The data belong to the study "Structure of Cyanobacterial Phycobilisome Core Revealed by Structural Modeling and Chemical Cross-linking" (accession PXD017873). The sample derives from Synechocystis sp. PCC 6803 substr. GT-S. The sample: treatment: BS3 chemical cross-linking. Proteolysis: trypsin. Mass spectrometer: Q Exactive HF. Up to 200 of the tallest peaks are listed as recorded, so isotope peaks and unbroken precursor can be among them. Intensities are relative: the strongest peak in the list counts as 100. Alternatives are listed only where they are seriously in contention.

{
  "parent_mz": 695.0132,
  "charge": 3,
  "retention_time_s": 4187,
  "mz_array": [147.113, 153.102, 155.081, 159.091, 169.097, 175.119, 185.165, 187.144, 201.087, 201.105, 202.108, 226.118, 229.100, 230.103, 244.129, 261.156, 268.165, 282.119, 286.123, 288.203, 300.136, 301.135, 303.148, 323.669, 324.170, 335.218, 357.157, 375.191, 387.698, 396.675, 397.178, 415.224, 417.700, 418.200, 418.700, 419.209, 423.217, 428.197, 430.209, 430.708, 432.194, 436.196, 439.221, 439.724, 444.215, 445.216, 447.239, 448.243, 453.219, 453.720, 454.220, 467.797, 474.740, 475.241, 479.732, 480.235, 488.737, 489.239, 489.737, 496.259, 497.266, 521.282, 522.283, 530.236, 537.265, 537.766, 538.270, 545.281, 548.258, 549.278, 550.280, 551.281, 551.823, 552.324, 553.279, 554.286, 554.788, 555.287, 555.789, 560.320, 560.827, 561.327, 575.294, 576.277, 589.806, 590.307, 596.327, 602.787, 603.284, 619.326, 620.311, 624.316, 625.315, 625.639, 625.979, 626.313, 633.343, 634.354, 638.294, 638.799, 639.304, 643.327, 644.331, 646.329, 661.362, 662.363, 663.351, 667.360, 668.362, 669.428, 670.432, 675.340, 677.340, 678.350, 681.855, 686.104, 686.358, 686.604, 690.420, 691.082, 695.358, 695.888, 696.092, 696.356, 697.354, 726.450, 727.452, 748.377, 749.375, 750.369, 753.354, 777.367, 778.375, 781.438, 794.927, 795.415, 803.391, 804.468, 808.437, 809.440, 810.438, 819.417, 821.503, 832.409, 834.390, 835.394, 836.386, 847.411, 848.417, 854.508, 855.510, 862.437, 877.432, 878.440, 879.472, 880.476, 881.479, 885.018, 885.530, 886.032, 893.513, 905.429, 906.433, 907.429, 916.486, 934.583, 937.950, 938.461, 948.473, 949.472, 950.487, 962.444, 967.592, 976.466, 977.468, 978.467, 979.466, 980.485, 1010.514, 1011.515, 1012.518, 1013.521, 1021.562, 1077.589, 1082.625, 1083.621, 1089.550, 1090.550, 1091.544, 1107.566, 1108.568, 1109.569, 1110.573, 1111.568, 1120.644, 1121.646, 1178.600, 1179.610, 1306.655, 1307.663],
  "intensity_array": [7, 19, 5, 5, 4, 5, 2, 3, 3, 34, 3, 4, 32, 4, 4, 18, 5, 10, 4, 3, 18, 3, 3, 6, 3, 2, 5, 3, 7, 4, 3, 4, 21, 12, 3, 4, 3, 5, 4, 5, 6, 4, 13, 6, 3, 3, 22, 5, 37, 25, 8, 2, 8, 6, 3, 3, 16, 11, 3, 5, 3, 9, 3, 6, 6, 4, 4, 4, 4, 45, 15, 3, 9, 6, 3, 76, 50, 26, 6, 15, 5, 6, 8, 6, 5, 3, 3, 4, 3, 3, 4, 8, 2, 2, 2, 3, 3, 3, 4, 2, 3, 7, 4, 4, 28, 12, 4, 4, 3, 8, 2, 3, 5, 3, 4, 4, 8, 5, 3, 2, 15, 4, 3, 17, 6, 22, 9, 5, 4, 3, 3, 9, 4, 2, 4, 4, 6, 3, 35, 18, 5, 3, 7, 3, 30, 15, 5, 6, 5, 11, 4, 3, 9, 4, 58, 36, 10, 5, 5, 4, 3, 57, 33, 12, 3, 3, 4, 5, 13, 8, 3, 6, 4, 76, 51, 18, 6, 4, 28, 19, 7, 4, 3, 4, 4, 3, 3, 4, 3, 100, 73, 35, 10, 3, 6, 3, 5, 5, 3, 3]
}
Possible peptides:
#1 SGHPGLPMGAAPMAFTLWNK | 99%
PTMs: none; Error: -0.1 ppm; Bonds covered: 16 of 19; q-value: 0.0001; Neutral mass: 2082.018 Da; Stretches of unproven order: S1-H3, P4-G5
Explained peaks:
147.113	y1+
155.081	internal PG
159.091	imm(W)
169.097	internal AP
201.105	internal PM-CO
202.108	internal PM-CO iso1
229.100	internal PM
230.103	internal PM iso1
244.129	y2-NH3+
261.156	y2+
268.165	internal PGL
282.119	b3+
286.123	internal PMG
300.136	internal APM
323.669	b7++
324.170	b7++ iso1
357.157	internal PMGA
417.700	b9++
418.200	b9++ iso1
418.700	b9++ iso2
428.197	internal PMGAA
430.209	y3-NH3+
436.196	b5+
444.215	b10-H2O++
447.239	y3+
448.243	y3+ iso1
453.219	b10++
453.720	b10++ iso1
454.220	b10++ iso2
479.732	b11-H2O++
480.235	b11-H2O++ iso1
488.737	b11++
489.239	b11++ iso1
489.737	b11++ iso2
496.259	internal PGLPM
497.266	internal PGLPM iso1
521.282	a6+
522.283	a6+ iso1
537.265	b12++
537.766	b12++ iso1
538.270	b12++ iso2
545.281	y9-H2O++
549.278	b6+
550.280	b6+ iso1
551.281	b6+ iso2
553.279	internal PGLPMG
554.286	y9++
554.788	y9++ iso1
555.287	y9++ iso2
555.789	y9++ iso3
560.320	y4+
561.327	y4+ iso1
589.806	y10++
590.307	y10++ iso1
602.787	b13++
603.284	b13++ iso1
638.294	b14++
638.799	b14++ iso1
639.304	b14++ iso2
646.329	b7+
661.362	y5+
662.363	y5+ iso1
749.375	a8+
753.354	b16-H2O++
777.367	b8+
778.375	b8+ iso1
808.437	y6+
809.440	y6+ iso1
810.438	y6+ iso2
834.390	b9+
835.394	b9+ iso1
862.437	y7-NH3+
877.432	a10+
878.440	a10+ iso1
879.472	y7+
880.476	y7+ iso1
881.479	y7+ iso2
905.429	b10+
906.433	b10+ iso1
907.429	b10+ iso2
948.473	a11+
949.472	a11+ iso1
976.466	b11+
977.468	b11+ iso1
978.467	b11+ iso2
979.466	b11+ iso3
1010.514	y8+
1011.515	y8+ iso1
1012.518	y8+ iso2
1013.521	y8+ iso3
1089.550	y9-H2O+
1090.550	y9-NH3+
1091.544	y9-NH3+ iso1
1107.566	y9+
1108.568	y9+ iso1
1109.569	y9+ iso2
1110.573	y9+ iso3
1178.600	y10+
1179.610	y10+ iso1
1306.655	y12+
1307.663	y12+ iso1